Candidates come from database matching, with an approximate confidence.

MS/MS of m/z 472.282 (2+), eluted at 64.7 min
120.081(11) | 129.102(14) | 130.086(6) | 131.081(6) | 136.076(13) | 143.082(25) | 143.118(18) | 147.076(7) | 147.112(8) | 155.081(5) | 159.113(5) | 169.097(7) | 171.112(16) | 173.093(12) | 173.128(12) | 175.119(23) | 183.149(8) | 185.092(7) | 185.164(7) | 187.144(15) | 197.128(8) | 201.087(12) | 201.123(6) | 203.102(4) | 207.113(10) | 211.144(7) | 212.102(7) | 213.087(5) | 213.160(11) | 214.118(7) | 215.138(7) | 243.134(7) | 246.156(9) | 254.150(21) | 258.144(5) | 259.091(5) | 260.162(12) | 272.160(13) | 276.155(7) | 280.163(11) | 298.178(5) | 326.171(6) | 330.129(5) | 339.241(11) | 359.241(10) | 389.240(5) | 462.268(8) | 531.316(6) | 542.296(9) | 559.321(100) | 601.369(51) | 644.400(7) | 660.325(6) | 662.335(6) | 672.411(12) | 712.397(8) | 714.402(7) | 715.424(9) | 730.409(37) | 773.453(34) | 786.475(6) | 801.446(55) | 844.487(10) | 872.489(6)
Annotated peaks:
  175.119 y1
  462.268 y4
  559.321 y5
  280.163 y5 2+
  672.411 y6
  773.453 y7
  844.487 y8
  171.112 b2
  272.160 b3
  542.296 y5-NH3
  254.150 b3-H2O
  143.118 a2
  298.178 int(PLS)
Proposed sequence: VATLPLSSR
Reliability: 99%
Modifications: none
Chemical formula: C41H74N12O13
Calculated monoisotopic mass: 942.5498 Da
Matched intensity: 34%
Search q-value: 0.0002
Protein match: DNA-binding protein RFX5 (RFX5, P48382)
Another precursor seems to contribute: AAAEELLAR [z=2] - b2 143.082, b3 214.118, y2 246.156, y3 359.241, y5 601.369, y6 730.409, y7 801.446, y8 872.489

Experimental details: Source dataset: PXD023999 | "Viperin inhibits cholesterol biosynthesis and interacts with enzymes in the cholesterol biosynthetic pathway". Sample source (organism): Homo sapiens. The sample: strain: HEK293T; material: cells; genotype: 3x-FLAG-viperin overexpression; treatment: anti-FLAG pull-down; extract: anti-FLAG immunoprecipitation. The proteins were cleaved with trypsin. MS/MS on Orbitrap Fusion, fragmentation by HCD.